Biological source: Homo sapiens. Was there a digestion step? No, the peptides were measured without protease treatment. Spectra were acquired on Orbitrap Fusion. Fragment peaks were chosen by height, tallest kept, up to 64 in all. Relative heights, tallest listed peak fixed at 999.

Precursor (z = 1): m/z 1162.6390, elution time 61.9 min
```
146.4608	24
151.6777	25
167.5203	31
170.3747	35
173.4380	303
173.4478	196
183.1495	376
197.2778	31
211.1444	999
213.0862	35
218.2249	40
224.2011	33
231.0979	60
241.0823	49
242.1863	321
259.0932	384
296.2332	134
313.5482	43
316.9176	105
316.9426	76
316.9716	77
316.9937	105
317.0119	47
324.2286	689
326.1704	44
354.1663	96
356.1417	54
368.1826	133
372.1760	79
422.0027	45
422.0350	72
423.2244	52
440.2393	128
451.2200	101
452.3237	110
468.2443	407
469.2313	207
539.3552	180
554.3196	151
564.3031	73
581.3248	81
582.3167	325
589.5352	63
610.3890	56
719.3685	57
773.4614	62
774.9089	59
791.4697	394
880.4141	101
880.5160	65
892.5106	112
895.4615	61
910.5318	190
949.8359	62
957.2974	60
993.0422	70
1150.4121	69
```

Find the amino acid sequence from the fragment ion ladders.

Precursor: m/z 1162.6390; charge: 1+; neutral mass: 1161.632 Da.

Reading the y ions from the C-terminus, with water plus a proton (19.018) as the start:
y? 468.2443: +449.2265 = unidentified residues
y? 581.3248: +113.0805 = L/I
y? 791.4697: +210.1449 = perhaps L/I + P (order unknown)
The last y ion falls 371.17 short of MH+, which corresponds to unidentified residues

Start at 1.007 (a proton) and follow the b series from the N-terminus:
b2 259.0932: +258.0859 = perhaps E + E
b3 372.1760: +113.0828 = L/I
b4 469.2313: +97.0553 = P
b5 582.3167: +113.0854 = L/I
b? 910.5318: +328.2151 = unidentified residues
From the end of the b ladder to the whole peptide (MH+, less water): 234.10 = perhaps A + Y, or F + S, or H + P (order unknown)

Across the two ladders, b 910.5318 to the complement of y 468.2443: 215.13 = perhaps K + S (order unknown)

These singly charged ions give only part of the sequence: {258.0859}LPLL{215.13}{234.10}. L = Leu or Ile.

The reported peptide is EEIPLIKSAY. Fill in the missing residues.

258.0859: EE, 258.085 by calculation
215.13: KS, 215.127 by calculation
234.10: AY, 234.100 by calculation
Peptide mass: 1161.628 Da (calculated).

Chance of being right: 0.99
Assigned peaks: y4 = 468.2443, y5 = 581.3248, y7 = 791.4697, b2 = 259.0932, b3 = 372.1760, b4 = 469.2313, b5 = 582.3167, b8 = 910.5318, y7-H2O = 773.4614, b5-H2O = 564.3031, b8-H2O = 892.5106, a2 = 231.0979, a5 = 554.3196, int. IPL = 324.2286, int. PLIK = 452.3237, int. PLIKS = 539.3552